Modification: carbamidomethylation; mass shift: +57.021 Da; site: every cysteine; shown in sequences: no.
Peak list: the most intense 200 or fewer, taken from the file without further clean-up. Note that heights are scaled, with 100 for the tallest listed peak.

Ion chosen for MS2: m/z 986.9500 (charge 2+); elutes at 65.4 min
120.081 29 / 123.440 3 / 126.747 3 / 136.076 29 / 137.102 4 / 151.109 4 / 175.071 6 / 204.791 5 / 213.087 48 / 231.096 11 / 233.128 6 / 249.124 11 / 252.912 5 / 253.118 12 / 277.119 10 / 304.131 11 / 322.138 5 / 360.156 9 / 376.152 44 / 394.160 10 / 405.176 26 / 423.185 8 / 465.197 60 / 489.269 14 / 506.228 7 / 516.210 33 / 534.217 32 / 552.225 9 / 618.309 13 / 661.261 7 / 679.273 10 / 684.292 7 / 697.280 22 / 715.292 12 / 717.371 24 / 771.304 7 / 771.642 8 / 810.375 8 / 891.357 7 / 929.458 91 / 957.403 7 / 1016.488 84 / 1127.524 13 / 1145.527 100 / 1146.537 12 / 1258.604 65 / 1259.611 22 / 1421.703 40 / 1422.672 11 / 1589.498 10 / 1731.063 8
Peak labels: 489.269 is y4, 618.309 is y5 +E, 717.371 is y6 +V, 929.458 is y8 +PD, 1016.488 is y9 +S, 1145.527 is y10 +E, 1258.604 is y11 +I, 1421.703 is y12 +Y, 175.071 is b2 +SS, 322.138 is b3 +F, 423.185 is b4 +T, 552.225 is b5 +E, 715.292 is b6 +Y, 957.403 is b8 +IE, 1127.524 is y10-H2O, 304.131 is b3-H2O, 405.176 is b4-H2O, 534.217 is b5-H2O, 697.280 is b6-H2O, 810.375 is b7-H2O, 213.087 is internal PD, 231.096 is internal TE, 249.124 is internal FT, 376.152 is internal TEY-H2O, 394.160 is internal TEY, 465.197 is internal SFTE, 120.081 is imm(F), 136.076 is imm(Y), 1146.537 is y10 iso1, 1259.611 is y11 iso1
Sequence: SSFTEYIESPDVENEVK
Est. probability: 90%
Mods: none | Calculated mass: 1971.8949 Da | Error: -4.8 ppm | Bonds covered: 11 of 16 | Source protein: Transcription initiation factor TFIID subunit 7-like (TAF7L, Q5H9L4) | Residues: 250-266 | Order not shown by the fragments: P10-D11, N14-K17

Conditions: The sample was prepared from Homo sapiens. Protein digestion was performed with trypsin. Fragmentation = HCD.